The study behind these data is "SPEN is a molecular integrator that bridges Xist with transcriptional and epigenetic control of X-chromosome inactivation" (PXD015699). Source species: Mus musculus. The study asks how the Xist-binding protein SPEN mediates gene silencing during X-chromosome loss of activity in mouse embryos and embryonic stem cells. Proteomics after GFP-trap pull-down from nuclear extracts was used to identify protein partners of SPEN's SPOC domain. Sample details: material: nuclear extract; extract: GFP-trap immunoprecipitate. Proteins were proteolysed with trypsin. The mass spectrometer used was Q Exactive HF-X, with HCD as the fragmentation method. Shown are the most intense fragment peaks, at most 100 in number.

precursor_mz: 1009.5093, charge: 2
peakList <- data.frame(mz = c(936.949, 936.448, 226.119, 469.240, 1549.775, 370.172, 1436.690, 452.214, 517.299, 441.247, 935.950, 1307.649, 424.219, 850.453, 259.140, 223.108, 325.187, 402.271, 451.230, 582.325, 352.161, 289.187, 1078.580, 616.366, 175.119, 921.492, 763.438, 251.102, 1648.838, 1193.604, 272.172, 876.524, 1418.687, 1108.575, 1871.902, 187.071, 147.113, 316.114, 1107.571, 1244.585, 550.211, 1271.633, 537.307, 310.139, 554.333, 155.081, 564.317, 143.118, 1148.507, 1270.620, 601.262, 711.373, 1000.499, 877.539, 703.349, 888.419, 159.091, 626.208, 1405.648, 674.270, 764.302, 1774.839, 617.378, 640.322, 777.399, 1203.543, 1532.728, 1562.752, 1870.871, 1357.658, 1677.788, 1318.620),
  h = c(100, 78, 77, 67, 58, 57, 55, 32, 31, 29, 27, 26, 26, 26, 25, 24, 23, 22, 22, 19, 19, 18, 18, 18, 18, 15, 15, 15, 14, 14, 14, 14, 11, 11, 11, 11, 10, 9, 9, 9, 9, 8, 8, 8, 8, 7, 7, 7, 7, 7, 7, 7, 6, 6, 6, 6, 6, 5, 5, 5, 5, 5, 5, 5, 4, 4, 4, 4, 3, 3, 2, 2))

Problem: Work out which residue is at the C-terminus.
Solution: K, that is, lysine.

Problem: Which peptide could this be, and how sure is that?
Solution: SGPQVIENDSDLFVDLAAK [almost certain, 99%]

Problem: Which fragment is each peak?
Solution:
226.119: PQ internal
469.240: b5
1549.775: y14
370.172: b4
1436.690: y13
452.214: b5-NH3
517.299: y5
441.247: a5
1307.649: y12
325.187: PQV internal
402.271: y4
451.230: b5-H2O
582.325: b6
352.161: b4-H2O
289.187: y3
1078.580: y10
616.366: y6
763.438: y7
1648.838: y15
1193.604: y11
876.524: y8
1418.687: y13-H2O
1871.902: b18
147.113: y1
554.333: a6
155.081: GP internal
564.317: b6-H2O
711.373: b7
1000.499: prec-H2O^2
Probably co-isolated: SYEDMIGEEVPPDQYYWAPLAQHER (3+, m/z 1008.46): y1 175.119, b2 251.102, b5 626.208, y7 850.453, y8 921.492, y9 1107.571